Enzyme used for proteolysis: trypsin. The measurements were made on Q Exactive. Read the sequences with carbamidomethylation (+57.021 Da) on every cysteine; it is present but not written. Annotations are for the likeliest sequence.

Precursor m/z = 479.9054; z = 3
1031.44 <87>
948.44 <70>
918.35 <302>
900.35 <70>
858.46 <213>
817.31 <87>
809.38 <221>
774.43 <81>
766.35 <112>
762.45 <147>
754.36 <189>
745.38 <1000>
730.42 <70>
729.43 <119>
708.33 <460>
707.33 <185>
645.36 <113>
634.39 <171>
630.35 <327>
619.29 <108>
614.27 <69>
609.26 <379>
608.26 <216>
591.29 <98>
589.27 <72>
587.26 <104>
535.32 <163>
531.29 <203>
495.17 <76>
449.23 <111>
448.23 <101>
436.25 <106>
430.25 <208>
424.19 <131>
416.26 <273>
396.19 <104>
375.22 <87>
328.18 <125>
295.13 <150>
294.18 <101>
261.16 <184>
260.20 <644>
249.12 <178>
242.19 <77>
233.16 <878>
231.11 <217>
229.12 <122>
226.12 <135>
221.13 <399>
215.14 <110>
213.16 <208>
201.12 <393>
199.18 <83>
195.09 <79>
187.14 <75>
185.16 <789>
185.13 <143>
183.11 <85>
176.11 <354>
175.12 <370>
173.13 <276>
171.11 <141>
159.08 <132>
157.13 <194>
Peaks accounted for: 233.16 a2 | 260.20 y2 | 754.36 y6 | 261.16 b2 | 591.29 y5 | 375.22 y3 | 242.19 y2-H2O | 589.27 y11++
Possible identities:
1. FLTGAGHYTDDIK - near certain
PTMs: none
Molecular formula: C65H96N16O21
Theoretical neutral mass: 1436.6936 Da
Mass error: +0.5 ppm
Backbone bonds with an ion: 5 of 12
Stretches of unproven order: F1-L2, T3-H7, T9-D10, I12-K13